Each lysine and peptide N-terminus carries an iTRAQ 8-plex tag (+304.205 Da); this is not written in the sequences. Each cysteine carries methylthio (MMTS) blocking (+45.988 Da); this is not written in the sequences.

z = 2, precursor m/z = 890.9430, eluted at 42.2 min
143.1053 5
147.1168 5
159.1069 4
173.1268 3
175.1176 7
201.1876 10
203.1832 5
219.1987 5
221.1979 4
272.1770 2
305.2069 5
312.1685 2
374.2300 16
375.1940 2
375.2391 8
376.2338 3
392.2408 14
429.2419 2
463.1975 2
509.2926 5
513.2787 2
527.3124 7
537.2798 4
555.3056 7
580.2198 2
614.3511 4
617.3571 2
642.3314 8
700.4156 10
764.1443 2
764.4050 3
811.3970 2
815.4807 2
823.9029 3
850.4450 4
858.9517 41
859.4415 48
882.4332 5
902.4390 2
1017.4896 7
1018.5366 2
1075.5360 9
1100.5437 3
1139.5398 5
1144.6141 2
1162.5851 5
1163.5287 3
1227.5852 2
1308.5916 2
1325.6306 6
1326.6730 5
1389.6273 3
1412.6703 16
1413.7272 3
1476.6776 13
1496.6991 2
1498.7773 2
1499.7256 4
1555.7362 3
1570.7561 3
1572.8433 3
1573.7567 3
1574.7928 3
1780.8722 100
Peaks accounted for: y1 = 175.1176, y3 = 375.2391, y5 = 617.3571, y6 = 764.4050, y9 = 1139.5398, y11 = 1389.6273, b1 = 392.2408, b2 = 555.3056, b3 = 642.3314, b5 = 902.4390, b6 = 1017.4896, y9-CH4SO = 1075.5360, y11-CH4SO = 1325.6306, a2 = 527.3124, a3 = 614.3511, p-NH3++ = 882.4332, p = 1780.8722
Candidates:
1. SYSPYDM[+15.9949]LESIR (prob. 99%)
Modifications: oxidation on M7; Error: +3.3 ppm; Backbone bonds with an ion: 8 of 11; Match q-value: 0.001; Residues whose order the peaks leave open: P4-Y5, L8-E9, S10-I11

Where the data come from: Species of origin: Homo sapiens. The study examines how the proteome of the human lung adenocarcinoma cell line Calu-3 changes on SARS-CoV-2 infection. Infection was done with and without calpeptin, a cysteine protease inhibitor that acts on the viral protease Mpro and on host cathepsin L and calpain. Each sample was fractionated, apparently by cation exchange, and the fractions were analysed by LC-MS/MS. Conditions of this sample: strain: Calu-3; material: cells. The digest was prepared with trypsin. Mass spectrometer used: TripleTOF 5600.